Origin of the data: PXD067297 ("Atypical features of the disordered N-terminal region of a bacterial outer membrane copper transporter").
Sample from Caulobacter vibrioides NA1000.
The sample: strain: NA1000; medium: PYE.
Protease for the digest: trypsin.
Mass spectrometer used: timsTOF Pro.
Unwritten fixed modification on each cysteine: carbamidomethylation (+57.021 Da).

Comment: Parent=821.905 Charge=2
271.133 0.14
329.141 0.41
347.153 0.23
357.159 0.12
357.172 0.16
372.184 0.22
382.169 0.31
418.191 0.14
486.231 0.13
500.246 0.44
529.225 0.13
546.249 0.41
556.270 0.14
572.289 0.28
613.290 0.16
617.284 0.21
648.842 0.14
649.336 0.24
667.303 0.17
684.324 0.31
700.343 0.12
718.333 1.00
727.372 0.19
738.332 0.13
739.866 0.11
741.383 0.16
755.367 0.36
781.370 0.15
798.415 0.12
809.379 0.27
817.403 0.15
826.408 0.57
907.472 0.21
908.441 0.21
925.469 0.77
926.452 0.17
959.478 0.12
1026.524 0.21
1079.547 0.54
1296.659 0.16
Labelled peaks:
347.153 y3
418.191 y4
546.249 y5
617.284 y6
718.333 y7
817.403 y8
959.478 y10
556.270 b5
684.324 b6
755.367 b7
826.408 b8
925.469 b9
1026.524 b10
1296.659 b13
329.141 y3-H2O
529.225 y5-NH3
667.303 b6-NH3
738.332 b7-NH3
809.379 b8-NH3
907.472 b9-H2O
908.441 b9-NH3
1079.547 b11-H2O
727.372 a7
372.184 int(TAQA)
Peptide call: AQIDQQAAVTAQAQAE
Match confidence: 99%
Formula: C67H111N21O27
Calculated monoisotopic mass: 1641.7958 Da
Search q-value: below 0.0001
Source protein: RND family efflux transporter, MFP subunit (CCNA_03300, A0A0H3CC02)
Protein positions: 123-138
Precursor neutral mass: 1641.795 Da
Termini: one end was not made by the enzyme